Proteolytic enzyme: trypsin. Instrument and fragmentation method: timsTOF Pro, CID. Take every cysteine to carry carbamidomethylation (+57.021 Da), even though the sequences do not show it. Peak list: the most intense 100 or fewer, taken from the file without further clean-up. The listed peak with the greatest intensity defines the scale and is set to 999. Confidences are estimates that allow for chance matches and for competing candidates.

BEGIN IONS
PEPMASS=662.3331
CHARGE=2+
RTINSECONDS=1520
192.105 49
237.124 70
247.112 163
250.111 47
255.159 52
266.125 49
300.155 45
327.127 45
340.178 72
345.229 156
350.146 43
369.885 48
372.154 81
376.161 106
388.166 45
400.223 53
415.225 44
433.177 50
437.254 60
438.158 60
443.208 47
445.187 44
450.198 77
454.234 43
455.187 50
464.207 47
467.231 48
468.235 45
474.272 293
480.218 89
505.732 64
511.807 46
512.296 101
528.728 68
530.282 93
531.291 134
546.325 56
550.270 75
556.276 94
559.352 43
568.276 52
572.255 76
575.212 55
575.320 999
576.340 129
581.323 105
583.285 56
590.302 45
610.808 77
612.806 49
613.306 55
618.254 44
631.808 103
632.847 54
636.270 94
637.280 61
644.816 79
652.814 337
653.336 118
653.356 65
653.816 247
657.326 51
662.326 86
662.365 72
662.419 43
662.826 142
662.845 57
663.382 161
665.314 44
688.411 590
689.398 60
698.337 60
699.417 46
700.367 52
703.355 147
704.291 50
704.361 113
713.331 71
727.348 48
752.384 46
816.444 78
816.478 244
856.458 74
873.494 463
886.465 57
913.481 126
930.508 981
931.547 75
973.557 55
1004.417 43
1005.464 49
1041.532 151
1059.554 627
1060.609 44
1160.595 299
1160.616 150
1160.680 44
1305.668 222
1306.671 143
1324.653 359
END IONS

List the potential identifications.
YTEGGQLTEAVR
Match confidence: 0.99

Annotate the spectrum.
237.124 a2, 247.112 b2-18, 345.229 y3, 372.154 int. EGGQ, 376.161 b3-18, 400.223 y7-17^2, 415.225 int. LTEA, 433.177 b4-18, 437.254 y8^2, 474.272 y4, 530.282 y10^2, 575.320 y5, 618.254 b6-18, 636.270 b6, 653.336 parent-18^2, 688.411 y6, 816.478 y7, 856.458 y8-17, 873.494 y8, 913.481 y9-17, 930.508 y9, 1041.532 y10-18, 1059.554 y10, 1160.595 y11

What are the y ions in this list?
y3, y4, y5, y6, y7, y8, y9, y10 and y11.